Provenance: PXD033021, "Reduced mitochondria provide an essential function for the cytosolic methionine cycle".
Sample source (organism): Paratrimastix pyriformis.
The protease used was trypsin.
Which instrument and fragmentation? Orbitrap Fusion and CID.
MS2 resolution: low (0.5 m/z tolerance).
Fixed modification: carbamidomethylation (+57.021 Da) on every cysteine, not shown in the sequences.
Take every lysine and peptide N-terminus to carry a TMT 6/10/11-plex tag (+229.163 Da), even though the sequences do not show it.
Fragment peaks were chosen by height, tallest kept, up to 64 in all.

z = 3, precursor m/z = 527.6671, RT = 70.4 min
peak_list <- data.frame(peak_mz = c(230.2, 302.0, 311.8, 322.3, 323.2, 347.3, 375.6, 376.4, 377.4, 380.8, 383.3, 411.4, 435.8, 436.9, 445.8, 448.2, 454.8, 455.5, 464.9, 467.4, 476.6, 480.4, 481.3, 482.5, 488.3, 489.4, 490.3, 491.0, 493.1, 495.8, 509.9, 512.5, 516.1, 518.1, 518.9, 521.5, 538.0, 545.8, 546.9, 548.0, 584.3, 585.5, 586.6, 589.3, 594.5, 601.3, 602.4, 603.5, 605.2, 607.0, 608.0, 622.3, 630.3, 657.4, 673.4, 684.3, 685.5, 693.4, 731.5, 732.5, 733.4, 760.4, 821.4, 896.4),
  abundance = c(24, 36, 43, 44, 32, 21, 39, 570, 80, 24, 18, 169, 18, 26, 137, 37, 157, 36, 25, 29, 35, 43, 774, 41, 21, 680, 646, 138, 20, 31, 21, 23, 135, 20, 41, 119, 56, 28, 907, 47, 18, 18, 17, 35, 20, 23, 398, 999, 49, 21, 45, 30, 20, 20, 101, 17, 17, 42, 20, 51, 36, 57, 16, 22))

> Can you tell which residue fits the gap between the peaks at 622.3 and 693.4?
The match is alanine (A): gap 71.1, residue mass 71.0.

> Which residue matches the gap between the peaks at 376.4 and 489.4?
The gap comes to 113.0. The residue that fits is leucine or isoleucine (L/I), residue mass 113.1.

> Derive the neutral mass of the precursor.
Applying (m/z − 1.00728) × 3 yields 1579.979 Da.

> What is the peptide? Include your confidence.
HALAAQSAILK [high, 99%]

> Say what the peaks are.
347.3 [b5(2+)], 376.4 [y1], 377.4 [y1 isotope], 380.8 [y5(2+)], 411.4 [b6(2+)], 445.8 [b7-H2O(2+)], 454.8 [b7(2+)], 480.4 [y7(2+)], 481.3 [b8-H2O(2+)], 489.4 [y2], 516.1 [y8(2+)], 521.5 [precursor-H2O(3+)], 546.9 [b9(2+)], 602.4 [y3], 603.5 [b10(2+)], 608.0 [y10(2+)], 622.3 [b4], 673.4 [y4], 693.4 [b5], 760.4 [y5], 821.4 [b6]

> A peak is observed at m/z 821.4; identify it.
m/z 821.4 is labelled b6, which refers to the first 6 residues (HALAAQ), charge 1+.

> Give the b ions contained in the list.
b4, b5, b6, b7, b9 and b10.